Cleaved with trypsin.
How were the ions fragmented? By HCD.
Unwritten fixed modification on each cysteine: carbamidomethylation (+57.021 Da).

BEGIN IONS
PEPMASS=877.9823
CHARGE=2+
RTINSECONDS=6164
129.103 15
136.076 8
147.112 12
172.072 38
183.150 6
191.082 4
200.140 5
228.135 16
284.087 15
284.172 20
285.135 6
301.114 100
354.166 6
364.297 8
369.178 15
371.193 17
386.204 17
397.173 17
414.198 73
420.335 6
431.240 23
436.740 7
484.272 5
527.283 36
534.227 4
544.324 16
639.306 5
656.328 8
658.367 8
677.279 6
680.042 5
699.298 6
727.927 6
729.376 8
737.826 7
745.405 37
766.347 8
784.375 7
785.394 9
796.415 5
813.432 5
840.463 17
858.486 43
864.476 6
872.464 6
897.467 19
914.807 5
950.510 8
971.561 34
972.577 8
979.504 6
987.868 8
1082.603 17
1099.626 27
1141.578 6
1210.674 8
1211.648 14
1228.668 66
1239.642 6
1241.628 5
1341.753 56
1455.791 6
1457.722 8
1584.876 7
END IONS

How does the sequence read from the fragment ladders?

Neutral mass 1753.950 Da (precursor m/z 877.9823, 2+).

y ions: C-terminus first, starting mass water plus a proton (19.018):
y1 147.112: +128.094 = K
y2 284.172: +137.060 = H
y3 431.240: +147.068 = F
y4 544.324: +113.084 = L/I
y5 658.367: +114.043 = N
y6 745.405: +87.038 = S
y7 858.486: +113.081 = L/I
y8 971.561: +113.075 = L/I
y9 1099.626: +128.065 = Q
y10 1228.668: +129.042 = E
y11 1341.753: +113.085 = L/I
The last y ion falls 413.20 short of MH+, which corresponds to a gap of unknown composition

Take a proton (1.007) as the start and read the b series from the N-terminus:
b ion 172.072: +171.065 = a gap that fits G + N (order open)
b ion 301.114: +129.042 = E
b ion 414.198: +113.084 = L/I
b ion 527.283: +113.085 = L/I
b ion 656.328: +129.045 = E
b ion 897.467: +241.139 = a gap that fits L/I + Q (order open)

Result: [gap 171.065]ELLEQLLSNLFHK, incomplete where a mass is shown. I and L are not distinguished.

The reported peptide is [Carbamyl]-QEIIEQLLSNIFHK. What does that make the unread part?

171.065: [Carbamyl]-Q, 171.064 by calculation
Peptide mass: 1753.936 Da (calculated).

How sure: 0.90
Fragment ions: 147.112 = y1 | 284.172 = y2 | 431.240 = y3 | 544.324 = y4 | 658.367 = y5 | 745.405 = y6 | 858.486 = y7 | 971.561 = y8 | 1099.626 = y9 | 1228.668 = y10 | 1341.753 = y11 | 727.927 = y12++ | 172.072 = b1 | 301.114 = b2 | 414.198 = b3 | 527.283 = b4 | 656.328 = b5 | 897.467 = b7 | 129.103 = y1-H2O | 1082.603 = y9-NH3 | 284.087 = b2-NH3 | 397.173 = b3-NH3 | 796.415 = b13-NH3++ | 386.204 = a3 | 200.140 = int. NI-CO | 228.135 = int. NI | 285.135 = int. FH | 371.193 = int. IEQ